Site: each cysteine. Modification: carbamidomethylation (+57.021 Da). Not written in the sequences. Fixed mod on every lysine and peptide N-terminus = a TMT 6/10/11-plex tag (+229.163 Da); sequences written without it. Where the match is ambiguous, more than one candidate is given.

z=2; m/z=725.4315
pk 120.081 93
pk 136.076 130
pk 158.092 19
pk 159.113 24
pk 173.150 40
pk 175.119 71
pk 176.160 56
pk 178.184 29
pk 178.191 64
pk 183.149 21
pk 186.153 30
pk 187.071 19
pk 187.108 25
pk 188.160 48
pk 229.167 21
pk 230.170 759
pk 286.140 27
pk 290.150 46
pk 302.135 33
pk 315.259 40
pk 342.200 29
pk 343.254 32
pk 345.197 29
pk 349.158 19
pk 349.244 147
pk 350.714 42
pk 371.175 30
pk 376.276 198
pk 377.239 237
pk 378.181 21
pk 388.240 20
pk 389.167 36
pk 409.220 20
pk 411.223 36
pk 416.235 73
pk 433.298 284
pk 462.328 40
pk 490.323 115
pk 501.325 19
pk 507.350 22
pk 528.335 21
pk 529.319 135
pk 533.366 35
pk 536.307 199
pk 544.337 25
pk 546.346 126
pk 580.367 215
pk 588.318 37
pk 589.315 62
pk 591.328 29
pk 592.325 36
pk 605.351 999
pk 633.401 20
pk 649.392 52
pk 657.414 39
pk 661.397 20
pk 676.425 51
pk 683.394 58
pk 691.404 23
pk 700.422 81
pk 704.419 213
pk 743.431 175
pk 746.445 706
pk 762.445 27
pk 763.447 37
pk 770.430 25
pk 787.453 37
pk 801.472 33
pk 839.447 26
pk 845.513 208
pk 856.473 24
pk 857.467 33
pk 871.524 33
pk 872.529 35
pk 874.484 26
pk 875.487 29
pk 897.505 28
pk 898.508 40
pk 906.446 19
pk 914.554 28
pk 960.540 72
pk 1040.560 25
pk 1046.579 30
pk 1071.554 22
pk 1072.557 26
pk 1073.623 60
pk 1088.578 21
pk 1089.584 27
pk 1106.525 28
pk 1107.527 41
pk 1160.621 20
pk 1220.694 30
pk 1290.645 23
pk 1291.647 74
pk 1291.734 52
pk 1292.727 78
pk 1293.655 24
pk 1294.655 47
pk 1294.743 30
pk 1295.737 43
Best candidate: FLDVPLCK
Estimated confidence: firm
Modifications: only the fixed ones
Elemental formula: C62[13C]8H114N12[15N]2O16S
Calculated monoisotopic mass: 1448.8467 Da
Mass error: +1.2 ppm
Matched intensity: 54%
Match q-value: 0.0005
Protein: Folate receptor beta (FOLR2, P14207)
Protein positions: 123-130
Species: Homo sapiens
Annotated peaks:
  120.081 imm F
  230.170 intact tag
  349.244 a(1)
  371.175 int(PLC)
  376.276 y(1)
  377.239 b(1)
  462.328 a(2)
  490.323 b(2)
  536.307 y(2)
  605.351 b(3)
  649.392 y(3)
  676.425 a(4)
  704.419 b(4)
  746.445 y(4)
  801.472 b(5)
  845.513 y(5)
  914.554 b(6)
  960.540 y(6)
  1073.623 y(7)

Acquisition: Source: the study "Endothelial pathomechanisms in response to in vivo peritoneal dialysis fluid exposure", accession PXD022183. The material is from Homo sapiens. Micro-dissected arteriolar rings lysed in urea/thiourea/CHAPS buffer, FASP tryptic digestion, TMT 10-plex labelling, pooled, high-pH reverse-phase offline fractionation, low-pH nano-LC-MS/MS with data-dependent top-15 HCD on Orbitrap. Enzyme: trypsin. The instrument in this experiment was Q Exactive; ions were fragmented by HCD.